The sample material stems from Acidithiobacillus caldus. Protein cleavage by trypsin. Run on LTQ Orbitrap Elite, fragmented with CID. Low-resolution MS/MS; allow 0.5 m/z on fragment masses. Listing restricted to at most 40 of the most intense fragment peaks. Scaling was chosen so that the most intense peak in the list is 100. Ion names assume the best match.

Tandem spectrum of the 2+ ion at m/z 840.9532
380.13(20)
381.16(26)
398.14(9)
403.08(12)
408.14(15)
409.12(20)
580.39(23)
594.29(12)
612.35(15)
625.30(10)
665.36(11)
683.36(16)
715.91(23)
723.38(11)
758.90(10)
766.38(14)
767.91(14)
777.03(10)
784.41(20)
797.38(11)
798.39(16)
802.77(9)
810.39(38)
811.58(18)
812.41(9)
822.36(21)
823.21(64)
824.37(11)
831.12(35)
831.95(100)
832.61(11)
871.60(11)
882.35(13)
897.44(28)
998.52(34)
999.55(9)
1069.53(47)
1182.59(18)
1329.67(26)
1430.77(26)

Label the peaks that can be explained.
mz,ion
810.39,y7
897.44,y8
998.52,y9
1069.53,y10
1182.59,y11
1329.67,y12
1430.77,y13
715.91,y13++
612.35,b5
683.36,b6
784.41,b7
767.91,b14++
594.29,b5-H2O
665.36,b6-H2O
766.38,b7-H2O
831.95,p-H2O++
811.58,y7 13C
999.55,y9 13C

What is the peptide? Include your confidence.
IHTFIATSPVHMQAK (99%)

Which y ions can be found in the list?
y7, y8, y9, y10, y11, y12 and y13.

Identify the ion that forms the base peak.
m/z: 831.95 | Ion: p-H2O++ | Description: the whole peptide after loss of water

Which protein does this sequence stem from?
2-isopropylmalate synthase (leuA, A0A1E7YQW3), residues 98 to 112 (other genes whose proteins hold it: 1).